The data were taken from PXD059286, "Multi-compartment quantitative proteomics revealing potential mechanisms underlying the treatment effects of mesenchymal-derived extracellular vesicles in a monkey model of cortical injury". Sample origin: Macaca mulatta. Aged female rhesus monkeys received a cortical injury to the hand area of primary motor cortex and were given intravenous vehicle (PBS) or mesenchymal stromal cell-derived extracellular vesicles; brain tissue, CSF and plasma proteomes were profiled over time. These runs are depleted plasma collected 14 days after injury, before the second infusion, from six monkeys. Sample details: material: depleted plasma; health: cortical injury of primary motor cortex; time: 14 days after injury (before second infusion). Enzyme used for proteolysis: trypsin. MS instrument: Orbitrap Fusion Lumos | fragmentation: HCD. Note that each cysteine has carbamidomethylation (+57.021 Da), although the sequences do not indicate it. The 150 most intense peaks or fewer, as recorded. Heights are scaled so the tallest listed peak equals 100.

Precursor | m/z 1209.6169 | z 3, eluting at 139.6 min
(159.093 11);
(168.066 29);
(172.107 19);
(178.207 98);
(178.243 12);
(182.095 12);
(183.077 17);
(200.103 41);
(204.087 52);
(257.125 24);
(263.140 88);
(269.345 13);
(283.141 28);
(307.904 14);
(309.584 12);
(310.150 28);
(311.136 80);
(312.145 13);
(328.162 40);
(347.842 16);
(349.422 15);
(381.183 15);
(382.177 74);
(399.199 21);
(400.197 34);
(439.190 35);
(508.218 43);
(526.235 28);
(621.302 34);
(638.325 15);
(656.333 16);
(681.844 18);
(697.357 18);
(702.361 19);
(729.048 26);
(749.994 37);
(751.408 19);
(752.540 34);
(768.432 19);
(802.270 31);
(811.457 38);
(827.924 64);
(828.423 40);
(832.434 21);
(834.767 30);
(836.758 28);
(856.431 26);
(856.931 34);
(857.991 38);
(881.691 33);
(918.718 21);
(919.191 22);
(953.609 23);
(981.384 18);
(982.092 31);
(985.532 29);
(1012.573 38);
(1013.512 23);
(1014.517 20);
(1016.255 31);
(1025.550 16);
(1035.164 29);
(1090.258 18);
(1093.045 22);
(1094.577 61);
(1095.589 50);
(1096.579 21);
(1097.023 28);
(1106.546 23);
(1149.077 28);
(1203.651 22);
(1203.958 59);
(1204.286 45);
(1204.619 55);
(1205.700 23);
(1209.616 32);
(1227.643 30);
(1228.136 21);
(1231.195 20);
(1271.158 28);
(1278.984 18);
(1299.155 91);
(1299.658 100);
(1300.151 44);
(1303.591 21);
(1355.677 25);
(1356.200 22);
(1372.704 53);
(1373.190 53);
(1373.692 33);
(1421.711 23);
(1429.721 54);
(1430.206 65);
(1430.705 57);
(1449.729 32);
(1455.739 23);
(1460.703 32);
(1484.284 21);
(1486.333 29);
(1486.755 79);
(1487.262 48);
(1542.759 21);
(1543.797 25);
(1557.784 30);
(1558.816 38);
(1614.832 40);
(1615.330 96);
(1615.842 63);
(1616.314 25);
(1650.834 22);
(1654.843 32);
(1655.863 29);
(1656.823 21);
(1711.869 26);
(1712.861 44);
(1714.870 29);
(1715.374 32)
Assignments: 263.140: y2, 400.197: y3, 811.457: y7, 1094.577: y10, 702.361: y13^2+, 1557.784: y15, 1654.843: y16, 827.924: y16^2+, 1711.869: y17, 856.431: y17^2+, 1149.077: y23^2+, 1299.155: y27^2+, 1372.704: y28^2+, 1429.721: y29^2+, 1614.832: y33^2+, 200.103: b2, 257.125: b3, 328.162: b4, 399.199: b5, 656.333: b8, 1486.755: b32^2+, 182.095: b2-H2O, 183.077: b2-NH3, 310.150: b4-H2O, 311.136: b4-NH3, 381.183: b5-H2O, 382.177: b5-NH3, 439.190: b6-NH3, 526.235: b7-NH3, 638.325: b8-H2O, 751.408: b9-H2O, 1013.512: b11-NH3, 1656.823: b19-H2O, 172.107: a2, 1203.958: precursor-NH3^3+, 1209.616: precursor^3+, 828.423: y16^2+ 13C, 856.931: y17^2+ 13C, 1014.517: b11-NH3 13C, 1095.589: y10 13C, 1204.286: precursor-NH3^3+ 13C, 1204.619: precursor-NH3^3+ 13C2, 1299.658: y27^2+ 13C, 1300.151: y27^2+ 13C2, 1487.262: b32^2+ 13C, 1615.330: y33^2+ 13C, 1615.842: y33^2+ 13C2, 1712.861: y17 13C
Proposed sequence: QAGAAGSLLNFGSGVLSSGQLGPPGPPDAPDRAALHPF 0.99
Elemental formula: C161H248N46O50 | Intensity explained: 51% | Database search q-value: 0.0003 | From protein: Inter-alpha-trypsin inhibitor heavy chain 4 (ITIH4, F7GAF7) | Protein's organism: Macaca mulatta | Measured neutral mass: 3625.829 Da | Specificity: one end was not made by the enzyme | Residues the ladder does not order: Q1-A2, G6-L8, G12-V15, L16-L21, P24-G25, P26-D28, A29-D31, A33-L35, P37-F38